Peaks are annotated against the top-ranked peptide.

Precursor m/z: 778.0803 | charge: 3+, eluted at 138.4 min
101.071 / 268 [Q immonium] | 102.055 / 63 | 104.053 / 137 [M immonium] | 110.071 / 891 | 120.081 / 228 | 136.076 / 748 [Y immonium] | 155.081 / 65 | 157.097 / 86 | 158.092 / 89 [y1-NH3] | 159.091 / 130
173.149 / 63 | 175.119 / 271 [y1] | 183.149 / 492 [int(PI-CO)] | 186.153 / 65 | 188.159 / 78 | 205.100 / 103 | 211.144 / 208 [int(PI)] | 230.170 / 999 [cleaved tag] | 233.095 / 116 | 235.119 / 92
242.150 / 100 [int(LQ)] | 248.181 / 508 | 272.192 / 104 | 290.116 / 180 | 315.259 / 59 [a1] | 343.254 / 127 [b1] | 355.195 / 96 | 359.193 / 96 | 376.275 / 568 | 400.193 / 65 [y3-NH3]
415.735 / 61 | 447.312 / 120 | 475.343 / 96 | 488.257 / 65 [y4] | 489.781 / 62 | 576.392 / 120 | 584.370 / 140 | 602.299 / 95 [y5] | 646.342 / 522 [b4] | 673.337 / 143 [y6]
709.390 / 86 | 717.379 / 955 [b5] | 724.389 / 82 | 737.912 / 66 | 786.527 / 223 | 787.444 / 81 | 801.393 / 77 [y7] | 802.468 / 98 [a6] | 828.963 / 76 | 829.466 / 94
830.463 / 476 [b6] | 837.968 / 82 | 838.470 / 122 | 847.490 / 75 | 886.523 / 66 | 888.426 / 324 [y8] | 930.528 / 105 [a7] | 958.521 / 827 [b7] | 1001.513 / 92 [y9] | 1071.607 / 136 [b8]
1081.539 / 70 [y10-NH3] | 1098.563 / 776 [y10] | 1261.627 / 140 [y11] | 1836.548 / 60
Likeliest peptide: (tmt)-IGMDALQIYPISQANANQR
Confidence: high
Close rivals: -
Chemical formula: C98[13C]4H167N28[15N]O31S
Mass error: -0.7 ppm
Cleavages seen: 14 of 18
Measured neutral mass: 2331.219 Da

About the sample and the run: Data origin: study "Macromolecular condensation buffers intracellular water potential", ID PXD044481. Sample organism: Mus musculus. The sample: material: primary lung fibroblasts; tmt channels: control, hypoosmotic, hyperosmotic, low temperature, high temperature (duplicates) mixed in one run. The proteins were cleaved with trypsin. Spectra from Q Exactive, fragmentation method HCD.